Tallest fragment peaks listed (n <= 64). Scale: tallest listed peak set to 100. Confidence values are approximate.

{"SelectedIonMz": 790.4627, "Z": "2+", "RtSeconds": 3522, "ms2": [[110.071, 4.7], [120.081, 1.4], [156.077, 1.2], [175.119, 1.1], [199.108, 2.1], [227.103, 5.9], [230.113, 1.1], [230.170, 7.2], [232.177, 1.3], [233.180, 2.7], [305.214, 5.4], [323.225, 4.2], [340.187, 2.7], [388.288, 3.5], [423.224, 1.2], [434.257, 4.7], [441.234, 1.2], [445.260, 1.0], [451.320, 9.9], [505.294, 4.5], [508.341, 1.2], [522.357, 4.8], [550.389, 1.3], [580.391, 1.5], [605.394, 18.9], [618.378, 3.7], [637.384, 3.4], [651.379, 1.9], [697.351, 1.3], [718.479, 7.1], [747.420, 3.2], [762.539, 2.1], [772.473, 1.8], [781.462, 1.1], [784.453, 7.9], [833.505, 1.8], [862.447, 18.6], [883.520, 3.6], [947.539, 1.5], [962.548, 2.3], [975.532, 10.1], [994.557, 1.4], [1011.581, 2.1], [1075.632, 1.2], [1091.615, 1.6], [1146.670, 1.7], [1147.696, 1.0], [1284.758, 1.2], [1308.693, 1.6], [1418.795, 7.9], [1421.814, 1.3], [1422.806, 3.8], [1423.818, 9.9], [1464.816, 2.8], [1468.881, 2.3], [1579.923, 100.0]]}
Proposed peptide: [TMTpro]-EAIEDLPGK[TMTpro]
How sure: 99%
Formula: C58[13C]14H120N12[15N]4O22
Calculated monoisotopic mass: 1578.9114 Da
Matched intensity: 64%
Bond coverage: 8 of 8
Protein: ATP-binding cassette subfamily C member 4 (Abcc4, F1M3J4)
Protein positions: 1157-1165
Observed mass: 1578.911 Da
Assignments: 1579.923 p, 605.394 y3, 862.447 b5, 975.532 b6, 451.320 y1, 718.479 y4, 305.214 cleaved tag, 434.257 b1, 505.294 b2, 618.378 b3, 747.420 b4, 962.548 y6, 833.505 y5, 1146.670 y8, 947.539 a6, 1075.632 y7, 508.341 y2, 781.462 p-18^2+

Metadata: The material is from Rattus norvegicus. The digestion used trypsin. Instrument used: Q Exactive HF.